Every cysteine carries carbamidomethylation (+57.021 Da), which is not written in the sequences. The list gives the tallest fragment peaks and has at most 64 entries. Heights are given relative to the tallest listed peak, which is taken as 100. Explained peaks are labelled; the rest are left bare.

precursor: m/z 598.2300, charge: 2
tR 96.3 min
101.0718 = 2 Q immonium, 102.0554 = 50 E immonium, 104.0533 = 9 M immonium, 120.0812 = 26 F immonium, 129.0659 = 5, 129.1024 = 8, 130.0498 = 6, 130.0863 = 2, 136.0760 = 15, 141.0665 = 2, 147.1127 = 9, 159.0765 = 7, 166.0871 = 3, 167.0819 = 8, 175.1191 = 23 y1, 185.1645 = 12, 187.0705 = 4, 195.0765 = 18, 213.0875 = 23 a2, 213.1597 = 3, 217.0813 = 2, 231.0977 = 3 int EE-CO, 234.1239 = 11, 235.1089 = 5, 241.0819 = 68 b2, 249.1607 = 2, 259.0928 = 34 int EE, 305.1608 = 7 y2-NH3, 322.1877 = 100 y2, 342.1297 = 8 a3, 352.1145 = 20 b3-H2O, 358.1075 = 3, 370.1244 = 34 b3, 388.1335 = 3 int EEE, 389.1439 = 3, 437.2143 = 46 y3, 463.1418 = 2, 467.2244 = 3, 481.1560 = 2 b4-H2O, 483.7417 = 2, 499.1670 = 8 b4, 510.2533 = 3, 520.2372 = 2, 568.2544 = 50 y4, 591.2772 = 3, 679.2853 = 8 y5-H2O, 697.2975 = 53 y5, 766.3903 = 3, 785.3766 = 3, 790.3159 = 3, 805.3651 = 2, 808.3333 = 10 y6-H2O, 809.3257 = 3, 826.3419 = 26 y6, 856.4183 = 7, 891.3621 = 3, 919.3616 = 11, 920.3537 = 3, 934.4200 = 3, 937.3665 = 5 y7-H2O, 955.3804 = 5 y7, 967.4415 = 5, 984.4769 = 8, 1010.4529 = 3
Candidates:
* [Gln->pyro-Glu]-QEEEEMDFR | 0.99
Mods: cyclisation to pyroglutamate on the N-terminus; Chemical formula: C49H70N12O21S; Backbone bonds with an ion: 7 of 8; From protein: RAC-alpha serine/threonine-protein kinase (AKT1, P31749); Position in protein: 113-121; Species: Homo sapiens; Observed mass: 1194.445 Da

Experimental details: The sample was obtained from Homo sapiens. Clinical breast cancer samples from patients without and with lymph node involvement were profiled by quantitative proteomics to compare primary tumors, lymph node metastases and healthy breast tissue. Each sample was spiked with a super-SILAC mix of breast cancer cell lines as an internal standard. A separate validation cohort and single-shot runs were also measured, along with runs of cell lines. The sample: strain: MCF7; material: cell line. Proteins were subjected to digestion with trypsin. Peptide fragmentation: HCD.